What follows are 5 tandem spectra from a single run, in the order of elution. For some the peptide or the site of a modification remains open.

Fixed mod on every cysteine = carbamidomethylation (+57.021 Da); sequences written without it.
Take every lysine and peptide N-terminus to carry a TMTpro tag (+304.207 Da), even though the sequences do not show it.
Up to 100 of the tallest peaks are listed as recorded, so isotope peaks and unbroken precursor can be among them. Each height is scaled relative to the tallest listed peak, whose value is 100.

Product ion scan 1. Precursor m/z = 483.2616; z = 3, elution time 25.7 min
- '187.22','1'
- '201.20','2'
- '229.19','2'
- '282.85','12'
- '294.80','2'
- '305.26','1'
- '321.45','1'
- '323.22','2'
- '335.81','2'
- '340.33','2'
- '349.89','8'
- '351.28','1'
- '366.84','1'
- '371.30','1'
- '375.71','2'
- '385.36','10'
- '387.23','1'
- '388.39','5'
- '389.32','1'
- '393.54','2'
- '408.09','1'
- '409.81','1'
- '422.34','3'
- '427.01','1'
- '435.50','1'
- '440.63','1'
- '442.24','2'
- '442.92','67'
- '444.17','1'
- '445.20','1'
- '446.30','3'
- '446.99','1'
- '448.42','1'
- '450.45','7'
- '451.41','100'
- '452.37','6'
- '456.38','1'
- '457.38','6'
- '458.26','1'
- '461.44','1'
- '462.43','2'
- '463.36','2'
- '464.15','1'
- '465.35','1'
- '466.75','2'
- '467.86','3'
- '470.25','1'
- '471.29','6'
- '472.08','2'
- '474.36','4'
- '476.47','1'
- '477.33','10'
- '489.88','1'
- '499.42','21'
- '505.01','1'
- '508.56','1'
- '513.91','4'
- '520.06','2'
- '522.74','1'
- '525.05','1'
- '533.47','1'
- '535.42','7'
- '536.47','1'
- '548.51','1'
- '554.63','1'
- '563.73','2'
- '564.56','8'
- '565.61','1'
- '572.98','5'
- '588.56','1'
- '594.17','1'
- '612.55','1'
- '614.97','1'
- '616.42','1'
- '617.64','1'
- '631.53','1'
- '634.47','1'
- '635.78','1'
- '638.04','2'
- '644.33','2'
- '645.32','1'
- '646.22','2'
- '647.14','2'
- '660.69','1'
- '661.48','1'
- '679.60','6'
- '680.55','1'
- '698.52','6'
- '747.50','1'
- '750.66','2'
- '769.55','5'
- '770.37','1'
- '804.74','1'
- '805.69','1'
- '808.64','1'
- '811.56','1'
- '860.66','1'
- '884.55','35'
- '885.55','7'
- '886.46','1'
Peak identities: nothing assigned
Potential peptides: no peptide assigned

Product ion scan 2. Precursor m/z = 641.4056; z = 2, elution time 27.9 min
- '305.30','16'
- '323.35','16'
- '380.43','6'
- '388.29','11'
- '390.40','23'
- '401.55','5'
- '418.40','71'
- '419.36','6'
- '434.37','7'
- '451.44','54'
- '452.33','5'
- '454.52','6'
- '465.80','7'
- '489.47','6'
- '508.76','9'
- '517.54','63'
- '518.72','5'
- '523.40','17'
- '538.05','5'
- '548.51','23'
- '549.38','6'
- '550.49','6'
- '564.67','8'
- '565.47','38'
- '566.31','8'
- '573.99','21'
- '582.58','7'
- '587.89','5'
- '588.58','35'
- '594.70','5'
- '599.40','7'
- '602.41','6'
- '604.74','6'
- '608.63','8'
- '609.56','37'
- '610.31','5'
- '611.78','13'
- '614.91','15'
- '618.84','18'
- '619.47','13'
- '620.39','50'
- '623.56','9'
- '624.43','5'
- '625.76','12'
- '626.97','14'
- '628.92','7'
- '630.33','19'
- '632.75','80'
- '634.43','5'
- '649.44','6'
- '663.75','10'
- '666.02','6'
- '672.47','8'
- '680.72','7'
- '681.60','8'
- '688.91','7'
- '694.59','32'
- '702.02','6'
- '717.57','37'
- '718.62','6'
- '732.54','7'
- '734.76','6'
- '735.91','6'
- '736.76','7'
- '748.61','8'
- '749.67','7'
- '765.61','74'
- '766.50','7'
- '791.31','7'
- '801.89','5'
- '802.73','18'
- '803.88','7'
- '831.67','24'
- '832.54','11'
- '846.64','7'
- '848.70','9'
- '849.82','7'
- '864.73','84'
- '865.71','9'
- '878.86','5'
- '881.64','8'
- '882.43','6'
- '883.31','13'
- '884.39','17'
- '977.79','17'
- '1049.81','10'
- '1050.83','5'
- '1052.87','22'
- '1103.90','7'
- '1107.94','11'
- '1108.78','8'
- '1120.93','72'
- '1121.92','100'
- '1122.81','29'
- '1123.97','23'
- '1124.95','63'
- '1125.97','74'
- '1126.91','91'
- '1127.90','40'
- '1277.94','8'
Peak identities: nothing assigned
Potential peptides: none found

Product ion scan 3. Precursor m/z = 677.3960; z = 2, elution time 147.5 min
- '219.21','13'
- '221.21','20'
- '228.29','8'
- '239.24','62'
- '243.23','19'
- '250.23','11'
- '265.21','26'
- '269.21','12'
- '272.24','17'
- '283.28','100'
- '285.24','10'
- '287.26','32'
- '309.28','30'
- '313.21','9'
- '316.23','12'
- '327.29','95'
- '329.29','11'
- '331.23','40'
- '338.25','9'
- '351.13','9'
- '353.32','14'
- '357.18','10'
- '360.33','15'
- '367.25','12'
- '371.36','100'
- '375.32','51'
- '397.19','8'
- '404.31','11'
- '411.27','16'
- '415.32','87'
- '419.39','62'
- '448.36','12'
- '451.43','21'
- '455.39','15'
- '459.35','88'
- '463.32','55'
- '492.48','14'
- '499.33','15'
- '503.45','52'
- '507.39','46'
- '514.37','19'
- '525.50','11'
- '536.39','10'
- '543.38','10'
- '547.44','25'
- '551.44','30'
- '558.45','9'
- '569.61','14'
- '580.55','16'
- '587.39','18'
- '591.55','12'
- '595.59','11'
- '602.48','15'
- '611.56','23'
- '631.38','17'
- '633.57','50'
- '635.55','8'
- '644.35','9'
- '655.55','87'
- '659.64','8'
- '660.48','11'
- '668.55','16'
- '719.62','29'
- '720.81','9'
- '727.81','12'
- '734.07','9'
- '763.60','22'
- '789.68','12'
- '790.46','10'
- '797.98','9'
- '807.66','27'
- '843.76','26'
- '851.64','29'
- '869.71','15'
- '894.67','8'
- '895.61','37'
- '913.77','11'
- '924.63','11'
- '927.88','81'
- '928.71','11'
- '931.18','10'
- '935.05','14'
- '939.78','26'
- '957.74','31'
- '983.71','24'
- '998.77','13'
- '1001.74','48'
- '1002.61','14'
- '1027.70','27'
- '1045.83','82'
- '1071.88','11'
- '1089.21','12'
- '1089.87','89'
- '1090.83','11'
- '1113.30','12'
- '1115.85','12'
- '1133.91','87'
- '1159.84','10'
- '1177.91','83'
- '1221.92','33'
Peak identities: nothing assigned
Potential peptides: unassigned

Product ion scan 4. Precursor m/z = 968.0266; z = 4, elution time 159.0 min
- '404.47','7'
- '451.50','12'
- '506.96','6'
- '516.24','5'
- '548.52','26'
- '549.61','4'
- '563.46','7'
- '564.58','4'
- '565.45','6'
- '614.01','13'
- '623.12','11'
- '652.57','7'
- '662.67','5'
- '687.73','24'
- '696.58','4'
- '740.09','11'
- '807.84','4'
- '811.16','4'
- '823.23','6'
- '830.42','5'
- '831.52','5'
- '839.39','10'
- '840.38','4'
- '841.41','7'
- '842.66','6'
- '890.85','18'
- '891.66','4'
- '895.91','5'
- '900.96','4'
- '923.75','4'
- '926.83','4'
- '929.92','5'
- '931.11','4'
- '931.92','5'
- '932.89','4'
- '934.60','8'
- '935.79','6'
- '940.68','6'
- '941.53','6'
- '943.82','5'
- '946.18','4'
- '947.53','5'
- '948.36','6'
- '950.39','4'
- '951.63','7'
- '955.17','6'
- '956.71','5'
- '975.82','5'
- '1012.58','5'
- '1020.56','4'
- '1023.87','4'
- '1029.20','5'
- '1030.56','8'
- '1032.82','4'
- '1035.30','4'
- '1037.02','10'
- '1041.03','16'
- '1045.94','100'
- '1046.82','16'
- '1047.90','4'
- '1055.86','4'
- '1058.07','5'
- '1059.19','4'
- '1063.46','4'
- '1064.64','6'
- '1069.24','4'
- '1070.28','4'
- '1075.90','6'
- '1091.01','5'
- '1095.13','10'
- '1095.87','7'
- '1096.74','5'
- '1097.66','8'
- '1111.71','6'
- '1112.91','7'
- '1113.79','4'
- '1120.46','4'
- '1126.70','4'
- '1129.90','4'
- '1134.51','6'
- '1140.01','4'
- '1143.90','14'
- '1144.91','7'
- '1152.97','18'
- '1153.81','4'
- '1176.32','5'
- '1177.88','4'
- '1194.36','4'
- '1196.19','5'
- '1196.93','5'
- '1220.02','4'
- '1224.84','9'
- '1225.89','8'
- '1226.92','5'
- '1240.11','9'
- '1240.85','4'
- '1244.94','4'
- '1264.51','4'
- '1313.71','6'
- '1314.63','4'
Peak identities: 451.50 -> y1 +K | 565.45 -> y2 +N | 652.57 -> y3 +S | 1045.94 -> y17++ | 1152.97 -> y19++ +DV | 1240.11 -> y21++ +SS | 404.47 -> b1 +V | 1030.56 -> b7 | 1244.94 -> b9 +LT | 623.12 -> b9++ | 740.09 -> b11++ +FS | 890.85 -> b14++ +SDV | 548.52 -> y2-NH3 | 1143.90 -> b8 or y19-H2O++ | 549.61 -> y2-NH3 M+1
Potential peptides:
1) VPAEDLTLTFSSDVPNGSALTQENISLLSNK: 90%
Precursor error: +4.4 ppm

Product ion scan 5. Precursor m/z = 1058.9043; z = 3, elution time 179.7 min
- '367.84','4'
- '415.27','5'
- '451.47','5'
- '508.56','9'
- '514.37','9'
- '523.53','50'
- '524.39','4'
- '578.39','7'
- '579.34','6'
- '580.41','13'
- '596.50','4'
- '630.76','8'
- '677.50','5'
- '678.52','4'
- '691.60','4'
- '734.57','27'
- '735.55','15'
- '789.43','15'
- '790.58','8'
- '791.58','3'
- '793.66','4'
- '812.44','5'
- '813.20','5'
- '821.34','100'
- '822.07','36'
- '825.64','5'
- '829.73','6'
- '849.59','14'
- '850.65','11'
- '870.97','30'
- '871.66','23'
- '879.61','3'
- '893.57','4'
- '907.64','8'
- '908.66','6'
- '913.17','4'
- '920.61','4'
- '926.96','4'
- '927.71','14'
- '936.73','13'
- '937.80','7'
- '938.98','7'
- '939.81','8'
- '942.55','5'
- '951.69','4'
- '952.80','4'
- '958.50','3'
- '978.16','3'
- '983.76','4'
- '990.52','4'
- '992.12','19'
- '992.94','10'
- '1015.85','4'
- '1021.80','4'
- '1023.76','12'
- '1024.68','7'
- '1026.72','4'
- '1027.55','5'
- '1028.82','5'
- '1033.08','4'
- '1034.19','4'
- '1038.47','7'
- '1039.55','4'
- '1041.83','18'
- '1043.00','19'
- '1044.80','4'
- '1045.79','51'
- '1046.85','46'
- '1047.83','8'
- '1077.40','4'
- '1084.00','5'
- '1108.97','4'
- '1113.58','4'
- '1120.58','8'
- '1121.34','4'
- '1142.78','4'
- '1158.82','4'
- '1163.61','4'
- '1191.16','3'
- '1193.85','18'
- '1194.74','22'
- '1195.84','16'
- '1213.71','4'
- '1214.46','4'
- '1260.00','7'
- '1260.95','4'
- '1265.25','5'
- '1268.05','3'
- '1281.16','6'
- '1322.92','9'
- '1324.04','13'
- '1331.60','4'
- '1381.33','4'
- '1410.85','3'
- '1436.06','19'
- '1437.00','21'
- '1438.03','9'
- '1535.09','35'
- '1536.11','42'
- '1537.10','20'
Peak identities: nothing assigned
Potential peptides: unassigned

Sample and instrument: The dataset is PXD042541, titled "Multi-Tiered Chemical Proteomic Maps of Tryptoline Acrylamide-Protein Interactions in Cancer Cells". The sample under study is from Homo sapiens. Human cancer cells treated with alkynylated stereoprobes; labelled proteins enriched and analysed by multiplexed chemoproteomic LC-MS/MS on Orbitrap Fusion/Eclipse. Sample conditions: strain: Ramos; material: cells. Enzyme: trypsin. Fragmented using CID. Fragments were measured at unit resolution, so match them within 0.5 m/z.